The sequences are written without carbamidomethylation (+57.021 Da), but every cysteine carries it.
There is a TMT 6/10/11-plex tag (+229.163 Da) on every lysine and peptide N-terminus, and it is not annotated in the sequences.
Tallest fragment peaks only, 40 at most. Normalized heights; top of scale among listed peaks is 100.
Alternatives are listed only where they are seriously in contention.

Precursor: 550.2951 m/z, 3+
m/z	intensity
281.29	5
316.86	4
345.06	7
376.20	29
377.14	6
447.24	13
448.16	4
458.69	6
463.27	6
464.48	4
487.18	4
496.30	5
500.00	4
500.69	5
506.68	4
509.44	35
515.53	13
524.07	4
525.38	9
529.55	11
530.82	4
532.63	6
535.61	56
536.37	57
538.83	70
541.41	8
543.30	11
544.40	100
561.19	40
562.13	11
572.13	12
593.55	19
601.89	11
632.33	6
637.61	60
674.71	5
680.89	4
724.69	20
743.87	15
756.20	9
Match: EQEWNTANAK - 99%
PTMs: only the fixed ones
Elemental formula: C66[13C]8H115N17[15N]2O23
Theoretical neutral mass: 1647.8622 Da
Precursor mass error: +0.8 ppm
Bonds covered: 6 of 9
From protein: RAB7A-interacting MON1-CCZ1 complex subunit 1 (Rimoc1, Q8BR90)
Protein's organism: Mus musculus
Observed mass: 1647.863 Da
Residues the ladder does not order: E1-Q2, E3-N5
Interpreted peaks: 544.40 = prec-H2O+++, 637.61 = b9++, 535.61 = b7-H2O++, 561.19 = y3+, 509.44 = b6++, 376.20 = y1+, 447.24 = y2+, 562.13 = y3+ isotope, 601.89 = b8++, 543.30 = y3-H2O+, 377.14 = y1+ isotope, 632.33 = y4+, 458.69 = b5++, 281.29 = y3++, 448.16 = y2+ isotope, 487.18 = b2+

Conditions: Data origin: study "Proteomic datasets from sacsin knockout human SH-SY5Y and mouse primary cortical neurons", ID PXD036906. Organism of origin: Mus musculus. Digestion of the proteins employed trypsin. Fragmentation type: CID. Fragment m/z values are accurate only to about 0.5.